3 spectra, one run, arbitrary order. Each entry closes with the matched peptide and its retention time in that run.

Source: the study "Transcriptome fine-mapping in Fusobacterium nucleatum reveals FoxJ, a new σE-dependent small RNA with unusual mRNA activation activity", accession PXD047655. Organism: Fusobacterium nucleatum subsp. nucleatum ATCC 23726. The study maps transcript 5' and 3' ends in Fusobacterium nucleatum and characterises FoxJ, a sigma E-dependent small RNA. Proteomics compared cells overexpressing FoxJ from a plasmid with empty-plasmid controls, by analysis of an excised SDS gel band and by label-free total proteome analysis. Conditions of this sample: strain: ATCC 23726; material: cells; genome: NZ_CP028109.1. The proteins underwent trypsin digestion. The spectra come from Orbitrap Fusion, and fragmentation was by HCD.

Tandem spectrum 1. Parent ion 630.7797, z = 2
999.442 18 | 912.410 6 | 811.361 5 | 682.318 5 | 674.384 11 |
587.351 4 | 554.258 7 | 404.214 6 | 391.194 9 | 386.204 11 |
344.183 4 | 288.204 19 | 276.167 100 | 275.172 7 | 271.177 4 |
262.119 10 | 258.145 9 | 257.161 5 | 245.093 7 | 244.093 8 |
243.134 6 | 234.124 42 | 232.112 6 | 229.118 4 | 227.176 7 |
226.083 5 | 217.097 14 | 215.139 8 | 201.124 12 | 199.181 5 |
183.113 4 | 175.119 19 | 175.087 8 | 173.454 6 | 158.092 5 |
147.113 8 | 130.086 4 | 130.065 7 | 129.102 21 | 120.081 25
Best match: NFSTEQYN[Deamidated]TR
Confidence in the match: high, 99%
Fragment annotation:
| m/z | ion |
|---|---|
| 175.119 | y1 |
| 276.167 | y2 |
| 391.194 | y3 |
| 554.258 | y4 |
| 682.318 | y5 |
| 811.361 | y6 |
| 912.410 | y7 |
| 999.442 | y8 |
| 262.119 | b2 |
| 158.092 | y1-NH3 |
| 245.093 | b2-NH3 |
| 234.124 | a2 |
| 120.081 | imm. F |
Recorded at 46.1 min

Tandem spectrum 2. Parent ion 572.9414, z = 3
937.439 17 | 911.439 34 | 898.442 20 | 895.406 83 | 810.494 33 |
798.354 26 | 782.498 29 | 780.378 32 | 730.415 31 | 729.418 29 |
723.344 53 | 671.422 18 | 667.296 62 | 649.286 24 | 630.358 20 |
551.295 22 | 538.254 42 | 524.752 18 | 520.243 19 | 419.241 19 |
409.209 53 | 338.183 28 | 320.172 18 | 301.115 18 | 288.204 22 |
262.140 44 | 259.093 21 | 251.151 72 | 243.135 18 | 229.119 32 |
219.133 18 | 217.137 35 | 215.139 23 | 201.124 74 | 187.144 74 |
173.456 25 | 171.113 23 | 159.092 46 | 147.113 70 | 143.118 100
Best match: LHSVNN[Deamidated]GVDLEEFDK
Confidence in the match: fairly high, 95%
Fragment annotation:
| m/z | ion |
|---|---|
| 147.113 | y1 |
| 262.140 | y2 |
| 409.209 | y3 |
| 538.254 | y4 |
| 667.296 | y5 |
| 780.378 | y6 |
| 895.406 | y7 |
| 251.151 | b2 |
| 338.183 | b3 |
| 551.295 | b5 |
| 723.344 | b7 |
| 937.439 | b9 |
| 520.243 | y4-H2O |
| 320.172 | b3-H2O |
| 419.241 | b4-H2O |
| 201.124 | DL-CO internal |
| 215.139 | LE-CO internal |
| 229.119 | DL internal |
| 243.135 | LE internal |
| 259.093 | EE internal |
Recorded at 75.2 min

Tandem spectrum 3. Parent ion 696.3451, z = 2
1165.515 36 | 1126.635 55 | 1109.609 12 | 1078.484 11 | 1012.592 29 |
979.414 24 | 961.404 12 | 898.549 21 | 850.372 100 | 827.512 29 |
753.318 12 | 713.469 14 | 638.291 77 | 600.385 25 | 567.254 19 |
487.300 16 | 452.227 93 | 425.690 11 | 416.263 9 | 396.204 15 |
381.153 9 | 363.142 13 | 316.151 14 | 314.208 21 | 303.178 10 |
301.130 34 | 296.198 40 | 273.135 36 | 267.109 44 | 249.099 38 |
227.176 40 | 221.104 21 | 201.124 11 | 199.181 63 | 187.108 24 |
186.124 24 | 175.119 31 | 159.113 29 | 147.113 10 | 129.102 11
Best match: LLSVEPDAN[Deamidated]YNR
Confidence in the match: fairly high, 95%
Fragment annotation:
| m/z | ion |
|---|---|
| 175.119 | y1 |
| 452.227 | y3 |
| 567.254 | y4 |
| 638.291 | y5 |
| 753.318 | y6 |
| 850.372 | y7 |
| 425.690 | y7++ |
| 979.414 | y8 |
| 1078.484 | y9 |
| 1165.515 | y10 |
| 227.176 | b2 |
| 314.208 | b3 |
| 961.404 | y8-H2O |
| 296.198 | b3-H2O |
| 199.181 | a2 |
| 159.113 | SV-CO internal |
| 187.108 | SV internal |
| 201.124 | LS internal |
| 316.151 | SVE internal |
Recorded at 65.9 min